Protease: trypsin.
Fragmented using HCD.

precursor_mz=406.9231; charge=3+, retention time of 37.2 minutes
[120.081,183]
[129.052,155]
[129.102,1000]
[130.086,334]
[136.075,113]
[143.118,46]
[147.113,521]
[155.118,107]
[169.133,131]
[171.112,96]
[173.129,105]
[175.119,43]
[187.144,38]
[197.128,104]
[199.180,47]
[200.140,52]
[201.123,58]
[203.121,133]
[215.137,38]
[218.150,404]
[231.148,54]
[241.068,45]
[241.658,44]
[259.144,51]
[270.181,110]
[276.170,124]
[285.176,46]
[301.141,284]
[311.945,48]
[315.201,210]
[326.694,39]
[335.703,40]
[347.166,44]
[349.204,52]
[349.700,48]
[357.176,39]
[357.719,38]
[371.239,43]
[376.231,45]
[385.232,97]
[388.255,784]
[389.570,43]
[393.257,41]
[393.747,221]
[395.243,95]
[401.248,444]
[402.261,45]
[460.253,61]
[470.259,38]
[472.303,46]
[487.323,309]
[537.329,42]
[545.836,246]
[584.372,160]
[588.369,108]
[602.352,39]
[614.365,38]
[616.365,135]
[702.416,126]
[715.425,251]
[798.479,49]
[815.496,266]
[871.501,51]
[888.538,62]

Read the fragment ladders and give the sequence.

Precursor (3+) at m/z 406.9231: neutral mass 1217.747 Da.

y series | from C-terminus | start H2O + H+ (19.018):
y1 147.113: +128.095 = K
y2 218.150: +71.037 = A
y4 388.255: +170.105 = a gap that may be A + V, or G + L/I (this step gives no order)
y5 487.323: +99.068 = V
y6 588.369: +101.046 = T
y7 702.416: +114.047 = N
y8 815.496: +113.080 = L/I
Difference between MH+ and the last y ion: 403.26 = a gap that this step does not resolve

From the N-terminus, the b series, with one proton (1.007) as its origin:
b2 276.170: +275.163 = a gap that may be F + K (this step gives no order)
b 888.538: +612.368 = a gap that this step does not resolve
What remains between the final b ion and the whole peptide (MH+, less water)? 312.21 = maybe R + R

Across the two ladders, b 276.170 to the complement of y 815.496: 128.10 = K
Across the two ladders, b 888.538 to the complement of y 388.255: 57.03 = G
Across the two ladders, b 888.538 to the complement of y 218.150: 113.07 = L/I

The steps fix [275.163]KLNTVGLAK, where a mass stands for residues that they leave open. Mass does not tell L from I, so L stands for either.

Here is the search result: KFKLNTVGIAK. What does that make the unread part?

275.163 Da is KF, whose residues add up to 275.163.
Whole peptide: calculated 1217.750 Da, measured 1217.747.

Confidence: 99%
Peak identities: y1 (147.113) | y2 (218.150) | y4 (388.255) | y5 (487.323) | y6 (588.369) | y7 (702.416) | y8 (815.496) | y9²⁺ (472.303) | y9³⁺ (315.201) | y10²⁺ (545.836) | b2 (276.170) | b8 (888.538) | y1-H2O (129.102) | y1-NH3 (130.086) | y2-H2O (200.140) | y2-NH3 (201.123) | y8-NH3 (798.479) | b2-NH3 (259.144) | b5-NH3 (614.365) | b6-H2O²⁺ (357.719) | b8-NH3 (871.501) | precursor-NH3³⁺ (401.248) | internal GI-CO (143.118) | internal GI (171.112) | internal VGI (270.181) | Imm-F (120.081)